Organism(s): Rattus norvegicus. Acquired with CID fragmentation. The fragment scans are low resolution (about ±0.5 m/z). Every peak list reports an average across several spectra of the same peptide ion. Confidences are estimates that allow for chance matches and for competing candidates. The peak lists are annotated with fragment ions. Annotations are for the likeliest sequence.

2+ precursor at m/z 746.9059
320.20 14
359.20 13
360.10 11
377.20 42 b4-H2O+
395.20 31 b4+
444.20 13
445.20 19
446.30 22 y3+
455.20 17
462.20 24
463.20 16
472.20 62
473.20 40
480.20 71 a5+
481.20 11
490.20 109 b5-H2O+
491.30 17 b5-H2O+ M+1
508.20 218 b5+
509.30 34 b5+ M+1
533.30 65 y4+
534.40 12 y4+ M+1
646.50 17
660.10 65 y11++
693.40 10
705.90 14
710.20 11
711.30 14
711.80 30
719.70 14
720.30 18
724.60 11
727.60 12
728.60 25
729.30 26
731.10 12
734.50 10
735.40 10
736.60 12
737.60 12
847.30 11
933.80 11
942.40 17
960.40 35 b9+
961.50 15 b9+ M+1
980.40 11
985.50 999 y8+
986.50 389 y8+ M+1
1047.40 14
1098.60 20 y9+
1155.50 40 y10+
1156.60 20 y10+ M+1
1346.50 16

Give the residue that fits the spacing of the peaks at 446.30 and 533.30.
The peaks are 87.00 apart, matching serine (S) with residue mass 87.03.

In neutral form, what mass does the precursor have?
Evaluating 2 × (m/z − 1.00728) gives 1491.797 Da.

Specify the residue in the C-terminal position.
It is lysine (K).

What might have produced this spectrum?
1. SSYGIPELLSWLK	confident

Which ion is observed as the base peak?
The signal at m/z 985.50 is annotated y8+: the last 8 residues (PELLSWLK), charge 1+.